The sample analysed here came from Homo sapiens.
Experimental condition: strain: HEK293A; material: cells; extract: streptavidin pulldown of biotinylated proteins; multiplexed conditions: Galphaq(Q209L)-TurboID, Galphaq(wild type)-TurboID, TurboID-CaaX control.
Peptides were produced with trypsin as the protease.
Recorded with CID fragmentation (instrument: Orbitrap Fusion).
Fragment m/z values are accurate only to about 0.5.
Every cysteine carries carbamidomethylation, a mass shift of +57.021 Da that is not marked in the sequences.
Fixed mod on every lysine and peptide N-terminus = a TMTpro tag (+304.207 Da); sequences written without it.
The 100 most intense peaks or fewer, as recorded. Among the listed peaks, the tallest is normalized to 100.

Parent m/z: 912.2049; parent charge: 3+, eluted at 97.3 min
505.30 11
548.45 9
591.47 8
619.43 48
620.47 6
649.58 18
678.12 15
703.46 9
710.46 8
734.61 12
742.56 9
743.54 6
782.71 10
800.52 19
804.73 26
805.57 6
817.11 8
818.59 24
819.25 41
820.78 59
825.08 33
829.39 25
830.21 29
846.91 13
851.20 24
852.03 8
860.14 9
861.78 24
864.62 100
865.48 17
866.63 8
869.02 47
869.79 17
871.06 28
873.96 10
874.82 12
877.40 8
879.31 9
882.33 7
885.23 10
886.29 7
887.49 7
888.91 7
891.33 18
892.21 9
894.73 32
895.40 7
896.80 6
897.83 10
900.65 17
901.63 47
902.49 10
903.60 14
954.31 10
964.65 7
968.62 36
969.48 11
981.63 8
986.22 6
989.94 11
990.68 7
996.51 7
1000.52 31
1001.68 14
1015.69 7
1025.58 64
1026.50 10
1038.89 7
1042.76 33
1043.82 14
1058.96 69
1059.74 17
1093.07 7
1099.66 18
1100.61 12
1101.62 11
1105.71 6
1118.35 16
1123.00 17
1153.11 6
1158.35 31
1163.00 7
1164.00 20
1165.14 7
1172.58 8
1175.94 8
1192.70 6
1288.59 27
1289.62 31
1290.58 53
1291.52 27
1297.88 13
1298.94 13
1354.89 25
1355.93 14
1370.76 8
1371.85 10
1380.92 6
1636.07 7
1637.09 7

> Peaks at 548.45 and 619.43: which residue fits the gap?
It works out to 70.98, which fits alanine (A) (residue mass 71.04).

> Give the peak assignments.
1042.76 (y6), 1297.88 (y9 +PSA), 649.58 (y9^2), 1354.89 (y10 +G), 678.12 (y10^2), 734.61 (y11^2 +L), 1636.07 (y13 +PA), 818.59 (y13^2), 869.02 (y14^2 +T), 981.63 (y17^2 +GAP), 1058.96 (y19^2 +PG), 1123.00 (y21^2 +GA), 548.45 (b3 +SVG), 619.43 (b4 +A), 901.63 (b8), 1099.66 (b10 +PT), 1380.92 (b13 +PAL), 1175.94 (b20^2), 710.46 (b14-H2O^2), 591.47 (a4), 620.47 (b4 isotope), 902.49 (b8 isotope), 1043.82 (y6 isotope), 1100.61 (b10 isotope), 1298.94 (y9 isotope), 1355.93 (y10 isotope), 1637.09 (y13 isotope)

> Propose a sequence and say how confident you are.
1. SVGAPGGAPTPALGPSAPQKPLR (almost certain)

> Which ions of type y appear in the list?
y6, y9, y10, y11, y13, y14, y17, y19 and y21.

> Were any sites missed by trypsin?
Count: 0.

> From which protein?
NHS-like protein 3 (NHSL3, Q9P206), residues 832 to 854.

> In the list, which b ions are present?
b3, b4, b8, b10, b13 and b20.